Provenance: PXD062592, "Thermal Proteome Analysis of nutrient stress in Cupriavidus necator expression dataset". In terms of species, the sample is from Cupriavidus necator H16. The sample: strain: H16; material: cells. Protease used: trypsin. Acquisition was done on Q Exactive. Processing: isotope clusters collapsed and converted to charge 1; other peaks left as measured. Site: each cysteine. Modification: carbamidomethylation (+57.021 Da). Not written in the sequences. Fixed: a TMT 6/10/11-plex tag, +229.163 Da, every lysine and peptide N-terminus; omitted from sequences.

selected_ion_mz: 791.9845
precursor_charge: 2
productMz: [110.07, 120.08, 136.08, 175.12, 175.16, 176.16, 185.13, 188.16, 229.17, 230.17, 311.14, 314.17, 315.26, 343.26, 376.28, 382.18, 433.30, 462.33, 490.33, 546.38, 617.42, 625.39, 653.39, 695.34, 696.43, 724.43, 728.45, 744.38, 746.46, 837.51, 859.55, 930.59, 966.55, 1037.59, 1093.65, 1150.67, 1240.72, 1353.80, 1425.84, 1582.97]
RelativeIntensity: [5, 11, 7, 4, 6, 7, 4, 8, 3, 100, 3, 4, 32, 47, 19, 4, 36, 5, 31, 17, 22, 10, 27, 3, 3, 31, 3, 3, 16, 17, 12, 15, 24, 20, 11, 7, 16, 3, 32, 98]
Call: IFYALEAIGK
Match probability: 0.99
Modified residues: only the fixed ones | Molecular formula: C71[13C]8H125N13[15N]2O18 | Calculated monoisotopic mass: 1581.9536 Da | Precursor error: +0.5 ppm | Cleavages seen: 9 of 9 | Source protein: Thiol:disulfide interchange protein (H16_A0161, Q0KFA8)
Explained peaks:
  120.08 F immonium
  136.08 Y immonium
  185.13 AL internal
  230.17 cleaved tag
  311.14 FY internal
  314.17 ALE internal
  315.26 a(1)
  343.26 b(1)
  376.28 y(1)
  382.18 FYA internal
  433.30 y(2)
  462.33 a(2)
  490.33 b(2)
  546.38 y(3)
  617.42 y(4)
  625.39 a(3)
  653.39 b(3)
  696.43 a(4)
  724.43 b(4)
  728.45 y(5)-H2O
  746.46 y(5)
  837.51 b(5)
  859.55 y(6)
  930.59 y(7)
  966.55 b(6)
  1037.59 b(7)
  1093.65 y(8)
  1150.67 b(8)
  1240.72 y(9)
  1582.97 parent